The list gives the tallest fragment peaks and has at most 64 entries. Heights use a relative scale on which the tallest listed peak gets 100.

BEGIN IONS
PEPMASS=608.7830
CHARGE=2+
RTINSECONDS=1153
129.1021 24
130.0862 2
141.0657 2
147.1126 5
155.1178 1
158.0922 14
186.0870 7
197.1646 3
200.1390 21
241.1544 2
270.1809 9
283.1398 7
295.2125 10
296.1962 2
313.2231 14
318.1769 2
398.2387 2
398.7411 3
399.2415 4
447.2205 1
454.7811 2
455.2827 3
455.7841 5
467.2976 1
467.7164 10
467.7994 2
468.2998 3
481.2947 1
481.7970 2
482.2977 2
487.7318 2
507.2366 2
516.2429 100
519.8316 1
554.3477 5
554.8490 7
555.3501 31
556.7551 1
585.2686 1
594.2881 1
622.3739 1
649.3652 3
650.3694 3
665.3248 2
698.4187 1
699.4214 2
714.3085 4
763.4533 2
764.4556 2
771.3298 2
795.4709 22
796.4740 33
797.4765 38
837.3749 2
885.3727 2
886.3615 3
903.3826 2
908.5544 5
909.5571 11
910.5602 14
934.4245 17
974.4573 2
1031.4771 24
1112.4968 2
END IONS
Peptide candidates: {"NAPPD(+57.02)AFEGNK": "good"}
PTMs: carbamidomethylation on D5; Formula: C52H77N15O19; Bond coverage: 8 of 10
Fragment ions: [(129.1021, "y1-H2O+"), (130.0862, "y1-NH3+"), (147.1126, "y1+"), (158.0922, "a2+"), (186.0870, "b2+"), (283.1398, "b3+"), (318.1769, "y3+"), (447.2205, "y4+"), (467.7164, "y8++"), (507.2366, "y9-H2O++"), (516.2429, "y9++"), (585.2686, "int(PPD(+57.02)AF)"), (594.2881, "y5+"), (665.3248, "y6+"), (714.3085, "int(PPD(+57.02)AFE)"), (837.3749, "y7+"), (934.4245, "y8+"), (1031.4771, "y9+")]

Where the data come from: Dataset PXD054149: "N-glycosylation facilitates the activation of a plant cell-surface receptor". Biological source: Arabidopsis thaliana. Digestion was done with trypsin. Peptides were fragmented with HCD and the spectra were recorded on Orbitrap Fusion Lumos.